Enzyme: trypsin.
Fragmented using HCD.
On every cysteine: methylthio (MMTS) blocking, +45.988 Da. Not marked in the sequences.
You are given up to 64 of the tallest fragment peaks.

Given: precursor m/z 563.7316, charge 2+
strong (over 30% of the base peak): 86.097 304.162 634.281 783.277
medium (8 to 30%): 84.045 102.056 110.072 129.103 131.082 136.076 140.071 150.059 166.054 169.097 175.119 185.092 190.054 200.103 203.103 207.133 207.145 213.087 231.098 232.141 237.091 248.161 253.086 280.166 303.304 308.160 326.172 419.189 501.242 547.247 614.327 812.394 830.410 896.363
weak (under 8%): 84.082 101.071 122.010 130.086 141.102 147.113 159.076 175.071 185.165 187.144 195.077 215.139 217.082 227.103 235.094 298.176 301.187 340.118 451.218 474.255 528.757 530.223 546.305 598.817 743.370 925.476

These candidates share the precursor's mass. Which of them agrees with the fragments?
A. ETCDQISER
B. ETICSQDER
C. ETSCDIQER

B, that is, ETICSQDER.

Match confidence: very likely
Explained peaks: 175.119 y1 | 304.162 y2 | 419.189 y3 | 547.247 y4 | 634.281 y5 | 783.277 y6 | 896.363 y7 | 231.098 b2 | 530.223 y4-NH3 | 213.087 b2-H2O | 326.172 b3-H2O | 102.056 a1 | 203.103 a2 | 187.144 int(TI-CO) | 215.139 int(TI) | 84.045 E-H2O immonium | 86.097 L/I immonium | 101.071 Q immonium